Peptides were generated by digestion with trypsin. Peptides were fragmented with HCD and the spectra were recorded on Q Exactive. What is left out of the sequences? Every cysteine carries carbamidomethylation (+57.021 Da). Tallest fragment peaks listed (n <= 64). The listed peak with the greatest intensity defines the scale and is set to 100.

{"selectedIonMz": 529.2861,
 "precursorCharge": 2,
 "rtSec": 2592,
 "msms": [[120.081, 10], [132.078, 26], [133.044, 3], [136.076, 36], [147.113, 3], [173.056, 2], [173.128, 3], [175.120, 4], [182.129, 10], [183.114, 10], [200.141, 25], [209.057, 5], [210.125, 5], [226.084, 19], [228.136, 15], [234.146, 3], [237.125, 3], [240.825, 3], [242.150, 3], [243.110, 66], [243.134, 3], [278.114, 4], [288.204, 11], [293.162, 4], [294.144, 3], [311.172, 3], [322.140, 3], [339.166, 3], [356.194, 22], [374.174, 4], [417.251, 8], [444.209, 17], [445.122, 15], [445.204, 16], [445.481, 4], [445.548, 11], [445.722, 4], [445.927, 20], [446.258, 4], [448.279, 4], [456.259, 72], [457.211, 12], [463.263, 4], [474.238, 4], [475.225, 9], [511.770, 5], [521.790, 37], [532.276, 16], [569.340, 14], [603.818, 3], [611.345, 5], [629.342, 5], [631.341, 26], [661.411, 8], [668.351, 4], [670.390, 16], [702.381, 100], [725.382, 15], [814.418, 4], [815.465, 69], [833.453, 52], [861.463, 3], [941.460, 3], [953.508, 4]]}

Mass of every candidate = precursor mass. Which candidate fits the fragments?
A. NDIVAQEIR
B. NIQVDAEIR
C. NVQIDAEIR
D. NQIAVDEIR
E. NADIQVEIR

D; NQIAVDEIR.

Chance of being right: 99%
Peak identities:
m/z 175.120: y1
m/z 226.084: b2-NH3
m/z 243.110: b2
m/z 288.204: y2
m/z 339.166: b3-NH3
m/z 356.194: b3
m/z 417.251: y3
m/z 463.263: y8-H2O^2
m/z 532.276: y4
m/z 631.341: y5
m/z 702.381: y6
m/z 815.465: y7